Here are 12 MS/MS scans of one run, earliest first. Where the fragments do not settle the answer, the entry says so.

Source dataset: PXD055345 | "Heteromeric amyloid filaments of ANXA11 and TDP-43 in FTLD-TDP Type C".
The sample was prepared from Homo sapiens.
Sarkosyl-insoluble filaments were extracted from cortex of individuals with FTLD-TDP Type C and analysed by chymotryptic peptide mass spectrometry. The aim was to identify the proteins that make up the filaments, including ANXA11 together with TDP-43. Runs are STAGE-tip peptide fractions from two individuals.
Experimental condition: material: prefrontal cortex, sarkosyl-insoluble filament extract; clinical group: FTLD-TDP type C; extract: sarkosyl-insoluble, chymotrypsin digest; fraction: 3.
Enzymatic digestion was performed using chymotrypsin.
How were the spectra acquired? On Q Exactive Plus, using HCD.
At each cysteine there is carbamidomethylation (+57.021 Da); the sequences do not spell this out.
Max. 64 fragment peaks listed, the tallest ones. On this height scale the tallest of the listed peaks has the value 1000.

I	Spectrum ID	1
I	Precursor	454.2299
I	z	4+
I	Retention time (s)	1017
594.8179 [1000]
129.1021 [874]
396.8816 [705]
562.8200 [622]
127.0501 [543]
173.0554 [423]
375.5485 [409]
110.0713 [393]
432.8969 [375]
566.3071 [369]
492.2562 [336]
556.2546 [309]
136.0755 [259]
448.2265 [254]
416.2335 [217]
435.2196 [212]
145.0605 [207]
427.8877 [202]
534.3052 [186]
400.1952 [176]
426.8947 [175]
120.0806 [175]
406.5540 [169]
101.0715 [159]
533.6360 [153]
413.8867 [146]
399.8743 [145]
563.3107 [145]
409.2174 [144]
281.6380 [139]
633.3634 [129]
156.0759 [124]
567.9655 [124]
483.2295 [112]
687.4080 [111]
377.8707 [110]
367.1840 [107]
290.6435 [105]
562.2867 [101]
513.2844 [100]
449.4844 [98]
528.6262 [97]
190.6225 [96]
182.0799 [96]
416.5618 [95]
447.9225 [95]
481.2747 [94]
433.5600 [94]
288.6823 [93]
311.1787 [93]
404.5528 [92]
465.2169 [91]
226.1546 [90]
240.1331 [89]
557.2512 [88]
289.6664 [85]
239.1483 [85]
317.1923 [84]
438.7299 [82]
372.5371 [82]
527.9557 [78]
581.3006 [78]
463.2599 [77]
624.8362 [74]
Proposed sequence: no reliable match

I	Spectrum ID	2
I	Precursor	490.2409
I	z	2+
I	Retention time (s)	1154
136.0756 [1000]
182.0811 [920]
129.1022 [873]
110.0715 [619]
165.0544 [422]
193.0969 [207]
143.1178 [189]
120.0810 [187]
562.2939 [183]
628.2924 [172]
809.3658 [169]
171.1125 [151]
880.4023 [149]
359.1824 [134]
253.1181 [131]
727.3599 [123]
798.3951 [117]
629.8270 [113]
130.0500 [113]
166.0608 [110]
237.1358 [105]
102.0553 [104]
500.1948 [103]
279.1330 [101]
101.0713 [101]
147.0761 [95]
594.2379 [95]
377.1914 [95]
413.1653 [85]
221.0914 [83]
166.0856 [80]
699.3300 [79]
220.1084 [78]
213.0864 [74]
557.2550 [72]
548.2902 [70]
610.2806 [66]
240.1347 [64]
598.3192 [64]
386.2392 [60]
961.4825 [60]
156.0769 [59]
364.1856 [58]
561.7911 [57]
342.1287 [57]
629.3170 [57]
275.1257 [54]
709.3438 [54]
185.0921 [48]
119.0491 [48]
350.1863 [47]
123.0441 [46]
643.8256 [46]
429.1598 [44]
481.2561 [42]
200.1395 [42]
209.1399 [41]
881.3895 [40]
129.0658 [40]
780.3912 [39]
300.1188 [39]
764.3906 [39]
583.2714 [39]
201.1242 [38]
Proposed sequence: VAKSPDEAY, 95%
Theoretical neutral mass: 978.4658 Da
Precursor error: +1.4 ppm
Backbone bonds with an ion: 6 of 8
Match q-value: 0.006
Order not fixed by the main ion series: K3-S4, P5-D6
Peak annotations: 102.06 Imm-E | 136.08 Imm-Y | 143.12 a2 | 171.11 b2 | 182.08 y1 | 253.12 y2 | 300.12 internal SPD | 342.13 internal PDE | 364.19 b7^2+ | 386.24 b4 | 413.17 internal PDEA | 429.16 internal SPDE | 594.24 y5 | 598.32 b6 | 709.34 b7-H2O | 727.36 b7 | 780.39 b8-H2O | 798.40 b8 | 809.37 y7 | 880.40 y8

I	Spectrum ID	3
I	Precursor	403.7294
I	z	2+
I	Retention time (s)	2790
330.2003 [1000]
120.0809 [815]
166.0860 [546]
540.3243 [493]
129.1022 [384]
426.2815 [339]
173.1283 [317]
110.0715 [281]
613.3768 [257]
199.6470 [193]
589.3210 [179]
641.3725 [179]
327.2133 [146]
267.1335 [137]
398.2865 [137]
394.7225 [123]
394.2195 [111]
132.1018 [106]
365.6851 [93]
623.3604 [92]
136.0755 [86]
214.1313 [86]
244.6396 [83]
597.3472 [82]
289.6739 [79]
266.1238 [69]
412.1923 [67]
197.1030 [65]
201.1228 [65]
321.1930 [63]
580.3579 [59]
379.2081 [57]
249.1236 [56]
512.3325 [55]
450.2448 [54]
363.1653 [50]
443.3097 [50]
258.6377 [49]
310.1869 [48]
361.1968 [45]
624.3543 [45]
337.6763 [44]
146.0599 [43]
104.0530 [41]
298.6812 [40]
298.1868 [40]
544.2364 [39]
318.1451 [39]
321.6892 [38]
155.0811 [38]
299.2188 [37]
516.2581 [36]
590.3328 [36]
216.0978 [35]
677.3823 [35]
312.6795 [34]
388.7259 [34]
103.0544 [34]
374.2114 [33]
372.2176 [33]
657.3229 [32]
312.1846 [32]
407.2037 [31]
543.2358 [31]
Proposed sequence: GRLVNTF, 85%; something unlisted, 15%
Theoretical neutral mass: 805.4446 Da
Precursor error: -0.5 ppm
Backbone bonds with an ion: 5 of 6
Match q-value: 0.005
Order not fixed by the main ion series: G1-R2
Peak annotations: 120.08 Imm-F | 166.09 y1 | 197.10 b2-NH3 | 214.13 b2 | 216.10 internal NT | 249.12 y2-H2O | 267.13 y2 | 299.22 a3 | 310.19 b3-NH3 | 312.18 b6-H2O^2+ | 312.68 b6-NH3^2+ | 321.19 b6^2+ | 327.21 b3 | 363.17 y3-H2O | 394.72 parent-H2O^2+ | 398.29 a4 | 426.28 b4 | 512.33 a5 | 540.32 b5 | 613.38 a6 | 623.36 b6-H2O | 641.37 b6

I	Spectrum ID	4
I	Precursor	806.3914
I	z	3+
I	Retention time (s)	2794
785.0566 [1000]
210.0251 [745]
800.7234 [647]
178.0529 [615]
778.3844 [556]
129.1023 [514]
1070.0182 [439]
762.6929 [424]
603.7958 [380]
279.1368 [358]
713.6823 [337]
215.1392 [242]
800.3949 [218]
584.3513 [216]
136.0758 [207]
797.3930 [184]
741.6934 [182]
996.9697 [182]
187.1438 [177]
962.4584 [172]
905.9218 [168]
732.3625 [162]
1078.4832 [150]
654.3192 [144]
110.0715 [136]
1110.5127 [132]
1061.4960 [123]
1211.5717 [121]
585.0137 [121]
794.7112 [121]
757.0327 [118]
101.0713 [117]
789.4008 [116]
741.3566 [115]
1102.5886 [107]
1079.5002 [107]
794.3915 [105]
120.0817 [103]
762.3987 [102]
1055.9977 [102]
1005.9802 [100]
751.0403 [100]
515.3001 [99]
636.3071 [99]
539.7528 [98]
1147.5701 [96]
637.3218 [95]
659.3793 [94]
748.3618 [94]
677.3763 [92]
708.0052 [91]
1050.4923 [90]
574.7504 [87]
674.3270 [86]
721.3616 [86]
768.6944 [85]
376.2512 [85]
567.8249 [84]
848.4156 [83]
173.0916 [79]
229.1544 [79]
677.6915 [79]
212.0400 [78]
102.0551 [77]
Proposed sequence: SSSKRMNTGEKTTMRDLSQM[Oxidation]L, 90%
Theoretical neutral mass: 2416.1509 Da
Precursor error: +0.6 ppm
Backbone bonds with an ion: 9 of 20
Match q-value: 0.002
Order not fixed by the main ion series: S3-E10, T13-R15, M20-L21
Peak annotations: 101.07 Imm-Q | 102.06 Imm-E | 215.14 y2-CH4SO | 279.14 y2 | 539.75 b10^2+ | 603.80 b11^2+ | 654.32 b12^2+ | 748.36 y19^3+ | 785.06 parent-CH4SO^3+ | 800.39 parent-H2O^3+ | 800.72 parent-NH3^3+ | 848.42 b15^2+ | 905.92 b16^2+ | 962.46 b17^2+ | 996.97 b18-H2O^2+ | 1005.98 b18^2+ | 1050.49 a10 | 1061.50 b19-NH3^2+ | 1070.02 b19^2+ | 1078.48 b10 | 1110.51 y9 | 1147.57 y10-CH4SO | 1211.57 y10

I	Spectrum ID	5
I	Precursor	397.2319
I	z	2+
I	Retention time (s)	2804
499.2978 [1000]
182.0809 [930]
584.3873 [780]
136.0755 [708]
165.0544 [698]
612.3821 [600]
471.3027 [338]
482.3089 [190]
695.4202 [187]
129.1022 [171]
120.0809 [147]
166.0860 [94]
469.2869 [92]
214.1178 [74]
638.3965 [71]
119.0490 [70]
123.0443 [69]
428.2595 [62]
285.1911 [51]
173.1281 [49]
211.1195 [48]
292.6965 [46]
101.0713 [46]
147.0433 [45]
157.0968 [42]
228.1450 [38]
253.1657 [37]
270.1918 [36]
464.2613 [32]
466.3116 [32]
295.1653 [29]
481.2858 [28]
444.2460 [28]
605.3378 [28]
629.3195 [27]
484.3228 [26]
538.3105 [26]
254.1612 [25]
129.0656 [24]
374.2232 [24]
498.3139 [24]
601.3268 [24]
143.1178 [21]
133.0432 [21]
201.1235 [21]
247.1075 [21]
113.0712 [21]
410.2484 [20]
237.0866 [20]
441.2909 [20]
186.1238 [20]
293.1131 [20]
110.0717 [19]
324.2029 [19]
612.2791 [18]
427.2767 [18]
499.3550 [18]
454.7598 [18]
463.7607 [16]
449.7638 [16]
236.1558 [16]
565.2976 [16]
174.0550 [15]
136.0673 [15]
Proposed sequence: ARLSAIY, 60%; ARLSALY, 10%; something unlisted, 30%
These differ only by I and L, which have the same mass.
Peak annotations, taking the likeliest candidate: 136.08 Imm-Y | 173.13 internal LS-CO | 182.08 y1 | 201.12 internal LS | 211.12 b2-NH3 | 228.15 b2 | 270.19 internal RL | 295.17 y2 | 324.20 b3-NH3 | 410.25 b4-H2O | 428.26 b4 | 471.30 a5 | 481.29 b5-H2O | 499.30 b5 | 584.39 a6 | 612.38 b6
Likely interfering peptide: VGGVPRPL (2+), giving 157.10 b2 | 214.12 b3 | 482.31 y4 | 638.40 y6 | 695.42 y7

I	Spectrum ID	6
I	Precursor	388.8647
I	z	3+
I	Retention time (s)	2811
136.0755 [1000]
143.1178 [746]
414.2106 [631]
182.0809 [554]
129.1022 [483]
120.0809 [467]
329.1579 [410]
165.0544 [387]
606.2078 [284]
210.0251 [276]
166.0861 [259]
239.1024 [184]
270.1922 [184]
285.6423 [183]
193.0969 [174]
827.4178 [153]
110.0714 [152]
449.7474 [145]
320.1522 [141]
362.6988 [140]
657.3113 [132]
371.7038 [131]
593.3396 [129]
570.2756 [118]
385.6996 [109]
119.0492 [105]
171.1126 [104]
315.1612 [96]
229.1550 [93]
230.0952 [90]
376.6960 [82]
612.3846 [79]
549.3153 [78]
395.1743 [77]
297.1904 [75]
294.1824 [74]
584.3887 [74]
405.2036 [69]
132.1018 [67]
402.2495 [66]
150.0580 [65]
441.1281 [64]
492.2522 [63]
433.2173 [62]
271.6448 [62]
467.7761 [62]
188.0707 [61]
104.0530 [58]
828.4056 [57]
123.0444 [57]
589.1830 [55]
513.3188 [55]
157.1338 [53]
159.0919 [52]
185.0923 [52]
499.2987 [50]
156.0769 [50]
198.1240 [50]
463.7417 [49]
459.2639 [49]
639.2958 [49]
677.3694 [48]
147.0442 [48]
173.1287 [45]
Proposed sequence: RFEHSLGVGY, 90%
Theoretical neutral mass: 1163.5724 Da
Precursor error: -0.1 ppm
Backbone bonds with an ion: 7 of 9
Order not fixed by the main ion series: R1-E3
Peak annotations: 110.07 Imm-H | 120.08 Imm-F | 136.08 Imm-Y | 143.12 internal LG-CO | 171.11 internal LG | 182.08 y1 | 239.10 y2 | 285.64 b4^2+ | 320.15 b5-H2O^2+ | 329.16 b5^2+ | 376.70 b6-H2O^2+ | 385.70 b6^2+ | 405.20 b7-H2O^2+ | 414.21 b7^2+ | 433.22 b3 | 463.74 b8^2+ | 492.25 b9^2+ | 570.28 b4 | 639.30 b5-H2O | 657.31 b5 | 827.42 b7

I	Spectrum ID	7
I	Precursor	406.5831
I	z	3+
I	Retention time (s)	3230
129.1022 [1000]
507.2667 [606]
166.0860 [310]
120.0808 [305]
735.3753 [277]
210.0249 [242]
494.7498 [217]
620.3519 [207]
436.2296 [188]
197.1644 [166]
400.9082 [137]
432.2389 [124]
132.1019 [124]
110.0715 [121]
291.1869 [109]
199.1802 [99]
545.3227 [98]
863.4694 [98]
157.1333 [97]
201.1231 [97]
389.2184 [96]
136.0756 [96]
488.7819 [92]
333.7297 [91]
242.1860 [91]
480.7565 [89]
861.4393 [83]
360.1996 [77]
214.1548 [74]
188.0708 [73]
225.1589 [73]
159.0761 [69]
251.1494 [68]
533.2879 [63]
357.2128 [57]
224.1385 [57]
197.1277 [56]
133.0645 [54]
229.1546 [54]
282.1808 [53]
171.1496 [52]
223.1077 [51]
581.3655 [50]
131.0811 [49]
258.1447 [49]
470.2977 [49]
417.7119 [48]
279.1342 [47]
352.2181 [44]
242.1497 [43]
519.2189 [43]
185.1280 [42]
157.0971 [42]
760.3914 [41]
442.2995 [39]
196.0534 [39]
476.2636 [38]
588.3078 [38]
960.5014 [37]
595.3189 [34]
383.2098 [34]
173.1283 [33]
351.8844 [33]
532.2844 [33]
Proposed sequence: KILKDIANRF, 90%
Theoretical neutral mass: 1216.7292 Da
Precursor error: -1.4 ppm
Backbone bonds with an ion: 8 of 9
Order not fixed by the main ion series: N8-R9
Peak annotations: 120.08 Imm-F | 166.09 y1 | 225.16 b2-NH3 | 242.19 b2 | 291.19 b5-NH3^2+ | 357.21 internal LKD | 400.91 parent-NH3^3+ | 432.24 y7^2+ | 436.23 y3 | 470.30 internal ILKD | 488.78 y8^2+ | 507.27 y4 | 545.32 y9^2+ | 581.37 b5-NH3 | 620.35 y5 | 735.38 y6 | 863.47 y7

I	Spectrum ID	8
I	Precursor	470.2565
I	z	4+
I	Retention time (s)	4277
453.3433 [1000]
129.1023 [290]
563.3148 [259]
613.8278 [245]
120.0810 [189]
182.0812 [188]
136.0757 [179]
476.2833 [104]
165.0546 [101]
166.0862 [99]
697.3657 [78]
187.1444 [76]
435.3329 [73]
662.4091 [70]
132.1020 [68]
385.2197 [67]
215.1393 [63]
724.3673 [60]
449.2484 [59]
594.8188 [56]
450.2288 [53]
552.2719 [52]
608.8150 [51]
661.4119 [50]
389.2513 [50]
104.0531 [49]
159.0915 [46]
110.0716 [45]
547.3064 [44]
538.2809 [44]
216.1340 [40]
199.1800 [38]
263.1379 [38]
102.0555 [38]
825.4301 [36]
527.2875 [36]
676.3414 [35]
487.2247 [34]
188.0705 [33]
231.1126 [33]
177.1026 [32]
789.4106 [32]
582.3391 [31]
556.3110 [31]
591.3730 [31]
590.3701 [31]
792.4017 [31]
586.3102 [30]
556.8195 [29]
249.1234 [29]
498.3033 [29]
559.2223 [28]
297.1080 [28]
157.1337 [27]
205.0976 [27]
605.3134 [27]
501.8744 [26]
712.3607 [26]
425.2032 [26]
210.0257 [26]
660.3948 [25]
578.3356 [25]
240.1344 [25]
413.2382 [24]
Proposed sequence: SKQLEMEKEIVSSTRL, 90%
Theoretical neutral mass: 1876.9928 Da
Precursor error: +2.2 ppm
Backbone bonds with an ion: 7 of 15
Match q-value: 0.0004
Order not fixed by the main ion series: S1-K2, Q3-E9, T14-R15
Peak annotations: 102.06 Imm-E | 104.05 Imm-M | 132.10 y1 | 216.13 b2 | 389.25 y3 | 476.28 y4 | 552.27 b9^2+ | 563.31 y5 | 608.82 b10^2+

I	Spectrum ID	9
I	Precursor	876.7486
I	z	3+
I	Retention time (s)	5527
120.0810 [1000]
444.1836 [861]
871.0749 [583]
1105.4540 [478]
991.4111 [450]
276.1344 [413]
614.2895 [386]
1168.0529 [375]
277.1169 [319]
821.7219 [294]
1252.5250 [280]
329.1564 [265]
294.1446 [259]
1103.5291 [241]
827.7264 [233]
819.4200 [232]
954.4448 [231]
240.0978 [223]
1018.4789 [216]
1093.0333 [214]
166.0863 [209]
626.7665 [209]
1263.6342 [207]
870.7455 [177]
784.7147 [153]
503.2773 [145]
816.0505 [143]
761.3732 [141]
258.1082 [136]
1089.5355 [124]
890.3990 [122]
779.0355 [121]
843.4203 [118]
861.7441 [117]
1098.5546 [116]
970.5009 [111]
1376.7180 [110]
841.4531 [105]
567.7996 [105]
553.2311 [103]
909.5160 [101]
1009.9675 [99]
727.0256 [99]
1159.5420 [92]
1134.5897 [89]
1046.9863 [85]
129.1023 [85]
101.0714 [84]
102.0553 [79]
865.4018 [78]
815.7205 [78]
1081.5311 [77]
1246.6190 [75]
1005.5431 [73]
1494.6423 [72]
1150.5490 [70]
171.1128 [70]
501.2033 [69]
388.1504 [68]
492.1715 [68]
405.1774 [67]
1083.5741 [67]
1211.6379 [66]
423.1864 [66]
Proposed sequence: RGDDGIFDDNFIEERKQGLEQF, 99%
Theoretical neutral mass: 2627.2252 Da
Precursor error: -0.5 ppm
Backbone bonds with an ion: 17 of 21
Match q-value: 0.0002
Order not fixed by the main ion series: R1-D3, F7-D9
Peak annotations: 101.07 Imm-Q | 102.06 Imm-E | 120.08 Imm-F | 166.09 y1 | 171.11 internal GI | 240.10 internal EQ-H2O | 258.11 internal EQ | 276.13 y2-H2O | 277.12 y2-NH3 | 294.14 y2 | 329.16 b3 | 405.18 y3-H2O | 423.19 y3 | 444.18 b4 | 492.17 internal FDDN | 501.20 b5 | 503.28 y8^2+ | 553.23 b10^2+ | 567.80 y9^2+ | 614.29 b6 | 626.77 b11^2+ | 819.42 y13^2+ | 870.75 parent-H2O^3+ | 871.07 parent-NH3^3+ | 890.40 b15^2+ | 954.44 b16^2+ | 991.41 b9 | 1005.54 y8 | 1009.97 b17-NH3^2+ | 1018.48 b17^2+ | 1046.99 b18^2+ | 1093.03 y18^2+ | 1103.53 b19^2+ | 1105.45 b10 | 1134.59 y9 | 1150.55 y19^2+ | 1159.54 b20-NH3^2+ | 1168.05 b20^2+ | 1252.53 b11 | 1263.63 y10 | 1376.72 y11 | 1494.64 b13

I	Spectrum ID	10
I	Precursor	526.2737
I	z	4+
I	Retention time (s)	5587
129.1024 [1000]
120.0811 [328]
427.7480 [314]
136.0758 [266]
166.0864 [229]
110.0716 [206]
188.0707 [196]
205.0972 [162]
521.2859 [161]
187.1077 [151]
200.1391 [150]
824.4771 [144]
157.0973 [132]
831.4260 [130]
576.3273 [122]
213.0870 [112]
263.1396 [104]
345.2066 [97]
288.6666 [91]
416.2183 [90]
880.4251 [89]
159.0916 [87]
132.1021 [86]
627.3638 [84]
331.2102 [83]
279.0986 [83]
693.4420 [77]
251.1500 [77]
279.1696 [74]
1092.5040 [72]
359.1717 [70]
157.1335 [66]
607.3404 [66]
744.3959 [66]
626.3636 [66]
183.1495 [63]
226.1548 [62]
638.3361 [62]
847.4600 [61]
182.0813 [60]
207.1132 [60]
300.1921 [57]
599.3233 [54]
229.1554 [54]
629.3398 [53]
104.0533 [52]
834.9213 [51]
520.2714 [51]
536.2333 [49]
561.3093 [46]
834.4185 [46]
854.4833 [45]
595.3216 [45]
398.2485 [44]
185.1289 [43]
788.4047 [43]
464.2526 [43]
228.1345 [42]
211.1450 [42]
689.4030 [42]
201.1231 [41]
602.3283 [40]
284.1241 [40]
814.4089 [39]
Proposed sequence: GVYDTAKGMLPDPKNVHIF, 90%
Theoretical neutral mass: 2101.0666 Da
Precursor error: -0.5 ppm
Backbone bonds with an ion: 6 of 18
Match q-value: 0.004
Order not fixed by the main ion series: G1-V2, Y3-T5, A6-D12, P13-K14, N15-H17
Peak annotations: 104.05 Imm-M | 110.07 Imm-H | 120.08 Imm-F | 129.10 a2 | 136.08 Imm-Y | 157.10 b2 | 166.09 y1 | 183.15 internal LP-CO | 200.14 internal AK | 211.15 internal LP | 213.09 internal PD | 226.15 internal PK | 251.15 internal HI | 263.14 internal VY | 279.10 internal YD | 279.17 y2 | 427.75 y7^2+ | 536.23 b5 | 576.33 internal PKNVH | 629.34 y5 | 834.92 b16-H2O^2+ | 854.48 y7

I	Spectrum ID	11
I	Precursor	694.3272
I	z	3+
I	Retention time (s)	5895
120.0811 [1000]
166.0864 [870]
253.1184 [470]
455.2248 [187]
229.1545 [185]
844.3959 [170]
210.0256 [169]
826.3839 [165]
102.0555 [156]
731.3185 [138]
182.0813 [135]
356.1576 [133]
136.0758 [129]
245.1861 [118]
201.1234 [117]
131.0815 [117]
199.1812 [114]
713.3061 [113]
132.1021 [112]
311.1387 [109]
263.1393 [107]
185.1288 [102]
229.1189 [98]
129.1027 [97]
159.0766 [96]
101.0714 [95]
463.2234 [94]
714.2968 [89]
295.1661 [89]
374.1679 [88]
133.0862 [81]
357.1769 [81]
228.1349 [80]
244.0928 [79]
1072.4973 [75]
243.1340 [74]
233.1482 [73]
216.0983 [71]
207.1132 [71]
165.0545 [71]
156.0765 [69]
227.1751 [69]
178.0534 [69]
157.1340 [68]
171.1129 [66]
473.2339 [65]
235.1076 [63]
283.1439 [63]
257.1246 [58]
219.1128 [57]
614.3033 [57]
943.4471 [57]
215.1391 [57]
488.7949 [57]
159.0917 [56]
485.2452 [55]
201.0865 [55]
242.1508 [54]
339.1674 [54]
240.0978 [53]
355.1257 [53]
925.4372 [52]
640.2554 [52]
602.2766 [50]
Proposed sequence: SANTVEEIIENLQQDGSSF, 99%
Theoretical neutral mass: 2079.9597 Da
Precursor error: +0.1 ppm
Backbone bonds with an ion: 9 of 18
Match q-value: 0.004
Order not fixed by the main ion series: S1-A2, N3-T4, I9-Q13, Q14-S17
Peak annotations: 101.07 Imm-Q | 102.06 Imm-E | 120.08 Imm-F | 131.08 a2 | 159.08 b2 | 166.09 y1 | 199.18 internal II-CO | 201.12 internal TV | 215.14 internal EI-CO | 216.10 internal NT | 227.18 internal II | 228.13 internal NL | 229.12 internal VE | 235.11 y2-H2O | 242.15 internal LQ | 243.13 internal EI | 244.09 internal EN | 253.12 y2 | 257.12 internal QQ | 339.17 internal IEN-H2O | 356.16 b4-H2O | 357.18 internal IEN | 374.17 b4 | 455.22 b5-H2O | 473.23 b5 | 602.28 b6 | 640.26 y6 | 713.31 b7-H2O | 714.30 b7-NH3 | 731.32 b7 | 826.38 b8-H2O | 844.40 b8

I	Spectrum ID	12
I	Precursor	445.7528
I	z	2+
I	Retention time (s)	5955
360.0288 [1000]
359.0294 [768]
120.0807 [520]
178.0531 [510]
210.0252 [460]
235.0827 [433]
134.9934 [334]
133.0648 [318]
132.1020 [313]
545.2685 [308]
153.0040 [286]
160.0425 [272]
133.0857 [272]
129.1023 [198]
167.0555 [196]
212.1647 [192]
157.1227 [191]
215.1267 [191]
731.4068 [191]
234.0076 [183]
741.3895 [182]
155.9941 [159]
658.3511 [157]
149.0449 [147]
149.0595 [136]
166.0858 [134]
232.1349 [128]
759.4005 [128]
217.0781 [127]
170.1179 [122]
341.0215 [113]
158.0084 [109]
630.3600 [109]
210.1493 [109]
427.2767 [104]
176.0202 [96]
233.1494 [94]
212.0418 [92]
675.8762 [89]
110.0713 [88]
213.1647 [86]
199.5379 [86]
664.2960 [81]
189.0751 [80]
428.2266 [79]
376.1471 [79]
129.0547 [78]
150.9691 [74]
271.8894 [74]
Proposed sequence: not identified